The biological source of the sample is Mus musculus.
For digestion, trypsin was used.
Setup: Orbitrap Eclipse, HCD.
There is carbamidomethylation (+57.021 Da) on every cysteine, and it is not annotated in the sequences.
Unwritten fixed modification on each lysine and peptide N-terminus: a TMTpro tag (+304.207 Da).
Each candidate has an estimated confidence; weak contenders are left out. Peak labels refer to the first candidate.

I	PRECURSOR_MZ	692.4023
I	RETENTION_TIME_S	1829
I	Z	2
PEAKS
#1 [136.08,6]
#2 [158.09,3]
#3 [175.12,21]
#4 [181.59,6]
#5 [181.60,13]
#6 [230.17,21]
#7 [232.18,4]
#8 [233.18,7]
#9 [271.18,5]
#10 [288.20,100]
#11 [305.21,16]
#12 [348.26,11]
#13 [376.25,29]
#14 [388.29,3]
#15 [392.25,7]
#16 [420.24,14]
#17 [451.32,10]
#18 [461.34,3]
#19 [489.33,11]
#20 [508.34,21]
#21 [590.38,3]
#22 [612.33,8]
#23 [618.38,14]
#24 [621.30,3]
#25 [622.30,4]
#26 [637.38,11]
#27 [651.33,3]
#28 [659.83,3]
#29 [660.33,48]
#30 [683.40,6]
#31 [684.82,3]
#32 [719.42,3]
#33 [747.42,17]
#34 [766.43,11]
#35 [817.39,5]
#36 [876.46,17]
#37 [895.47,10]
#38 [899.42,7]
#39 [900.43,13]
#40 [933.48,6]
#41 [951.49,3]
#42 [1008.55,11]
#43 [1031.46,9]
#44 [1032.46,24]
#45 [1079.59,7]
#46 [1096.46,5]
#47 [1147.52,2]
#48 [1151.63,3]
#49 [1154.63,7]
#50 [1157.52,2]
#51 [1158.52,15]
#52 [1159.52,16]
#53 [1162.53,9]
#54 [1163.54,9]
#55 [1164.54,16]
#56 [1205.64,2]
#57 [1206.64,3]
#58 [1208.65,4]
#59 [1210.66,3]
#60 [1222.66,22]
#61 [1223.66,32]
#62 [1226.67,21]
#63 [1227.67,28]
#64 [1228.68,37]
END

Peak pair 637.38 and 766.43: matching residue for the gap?
The two peaks differ by 129.05; this matches glutamate (E), residue mass 129.04.

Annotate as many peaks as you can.
305.21 (intact tag) | 348.26 (a(1)) | 376.25 (b(1)) | 451.32 (y(1)) | 461.34 (a(2)) | 489.33 (b(2)) | 508.34 (y(2)) | 590.38 (a(3)) | 618.38 (b(3)) | 637.38 (y(3)) | 683.40 (precursor-H2O(2+)) | 719.42 (a(4)) | 747.42 (b(4)) | 766.43 (y(4)) | 876.46 (b(5)) | 895.47 (y(5)) | 933.48 (b(6)) | 1008.55 (y(6))

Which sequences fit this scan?
ALEEEGK 99%

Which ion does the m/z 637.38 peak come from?
The m/z 637.38 peak is y(3), meaning the last 3 residues (EGK), charge 1+.

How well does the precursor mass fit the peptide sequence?
Compared with the calculated m/z (692.4024), the error amounts to -0.1 ppm.

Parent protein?
Cingulin (Cgn, P59242), residues 810 to 816.

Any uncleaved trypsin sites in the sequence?
None were missed.